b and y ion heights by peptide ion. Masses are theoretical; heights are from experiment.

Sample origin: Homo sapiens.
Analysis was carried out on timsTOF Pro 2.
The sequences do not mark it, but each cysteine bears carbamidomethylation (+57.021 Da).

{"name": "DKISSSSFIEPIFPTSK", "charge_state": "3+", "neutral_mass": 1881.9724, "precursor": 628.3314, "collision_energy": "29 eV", "peakList": [[357.213,422,"b3"],[395.229,183,"y7^2+"],[444.245,760,"b4"],[579.314,774,"y5"],[692.398,549,"y6"],[789.451,535,"y7"],[825.425,999,"b15^2+"],[852.410,366,"b8"],[918.493,141,"y8"],[965.494,816,"b9"],[1031.577,859,"y9"]]}

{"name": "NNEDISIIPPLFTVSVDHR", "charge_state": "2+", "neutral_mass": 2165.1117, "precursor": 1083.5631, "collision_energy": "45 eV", "peakList": [[312.178,94,"y2"],[427.205,148,"y3"],[473.163,469,"b4"],[586.247,302,"b5"],[613.305,349,"y5"],[673.279,67,"b6"],[786.363,342,"b7"],[899.447,141,"b8"],[1170.627,181,"y10"],[1267.679,999,"y11"],[1353.705,107,"b12"],[1380.763,335,"y12"],[1493.848,141,"y13"],[1580.880,402,"y14"]]}

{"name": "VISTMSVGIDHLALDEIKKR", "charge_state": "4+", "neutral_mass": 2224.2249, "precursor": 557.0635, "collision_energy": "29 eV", "peakList": [[431.309,351,"y3"],[451.277,320,"y7^2+"],[544.393,160,"y4"],[611.867,336,"y10^2+"],[669.380,84,"y11^2+"],[673.436,84,"y5"],[754.433,76,"y13^2+"],[788.462,160,"y6"],[847.483,999,"y15^2+"],[913.004,381,"y16^2+"],[972.584,221,"y8"],[1007.044,640,"y18^2+"],[1085.668,191,"y9"],[1222.727,282,"y10"]]}

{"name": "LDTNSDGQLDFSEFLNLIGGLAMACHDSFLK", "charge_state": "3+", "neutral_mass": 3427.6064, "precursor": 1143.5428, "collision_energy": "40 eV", "peakList": [[444.209,890,"b4"],[494.297,999,"y4"],[590.268,602,"y10^2+"],[609.324,452,"y5"],[646.268,370,"b6"],[703.289,643,"b7"],[703.831,342,"y13^2+"],[746.383,383,"y6"],[944.432,178,"b9"],[1059.459,315,"b10"],[1112.050,821,"y20^2+"],[1179.529,671,"y10"],[1185.585,178,"y21^2+"],[1243.098,329,"y22^2+"],[1292.613,315,"y11"],[1299.640,643,"y23^2+"],[1349.634,315,"y12"],[1392.180,438,"y25^2+"],[1406.656,137,"y13"]]}

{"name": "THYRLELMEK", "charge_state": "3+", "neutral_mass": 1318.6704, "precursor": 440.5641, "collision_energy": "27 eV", "peakList": [[276.155,736,"y2"],[336.185,587,"b5^2+"],[400.706,543,"b6^2+"],[407.196,999,"y3"],[457.248,412,"b7^2+"],[558.278,315,"b4"],[671.362,394,"b5"],[913.489,587,"b7"],[918.508,210,"y7"]]}

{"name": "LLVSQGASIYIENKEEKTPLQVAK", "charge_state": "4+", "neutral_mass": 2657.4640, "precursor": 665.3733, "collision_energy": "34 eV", "peakList": [[227.175,455,"b2"],[317.218,312,"y3"],[326.244,89,"b3"],[445.277,518,"y4"],[507.303,714,"y9^2+"],[558.361,473,"y5"],[598.356,339,"b6"],[655.414,285,"y6"],[692.893,357,"y12^2+"],[756.425,624,"b8"],[756.461,464,"y7"],[757.415,98,"y13^2+"],[813.957,250,"y14^2+"],[823.443,89,"b15^2+"],[884.556,490,"y8"],[895.488,339,"y15^2+"],[952.012,384,"b17^2+"],[952.030,535,"y16^2+"],[995.546,999,"y17^2+"],[1013.599,98,"y9"],[1031.065,223,"y18^2+"],[1032.572,223,"b10"],[1051.062,98,"b19^2+"],[1059.576,401,"y19^2+"],[1142.642,589,"y10"],[1167.121,357,"y21^2+"],[1384.779,187,"y12"]]}

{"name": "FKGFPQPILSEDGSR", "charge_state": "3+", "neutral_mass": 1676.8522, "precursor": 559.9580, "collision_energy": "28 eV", "peakList": [[276.171,403,"b2"],[319.172,999,"y3"],[353.190,660,"b6^2+"],[401.716,330,"b7^2+"],[434.199,578,"y4"],[480.261,229,"b4"],[487.251,284,"y9^2+"],[558.316,119,"b10^2+"],[563.242,358,"y5"],[577.313,202,"b5"],[650.274,550,"y6"],[705.372,477,"b6"],[763.358,917,"y7"],[876.442,101,"y8"],[915.509,183,"b8"],[973.495,422,"y9"]]}

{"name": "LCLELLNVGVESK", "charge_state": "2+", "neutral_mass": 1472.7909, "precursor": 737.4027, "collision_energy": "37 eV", "peakList": [[274.122,931,"b2"],[387.206,477,"b3"],[516.249,477,"b4"],[519.277,999,"y5"],[618.346,908,"y6"],[629.333,840,"b5"],[732.389,613,"y7"],[845.473,999,"y8"],[856.460,250,"b7"],[958.557,795,"y9"],[1087.599,704,"y10"],[1200.683,454,"y11"]]}

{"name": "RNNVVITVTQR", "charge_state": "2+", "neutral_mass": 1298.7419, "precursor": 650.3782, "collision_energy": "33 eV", "peakList": [[404.225,979,"y3"],[583.331,901,"b5"],[604.341,803,"y5"],[797.463,196,"b7"],[816.494,783,"y7"],[896.531,999,"b8"],[915.562,196,"y8"],[997.579,235,"b9"],[1029.605,901,"y9"],[1125.637,744,"b10"],[1143.648,196,"y10"]]}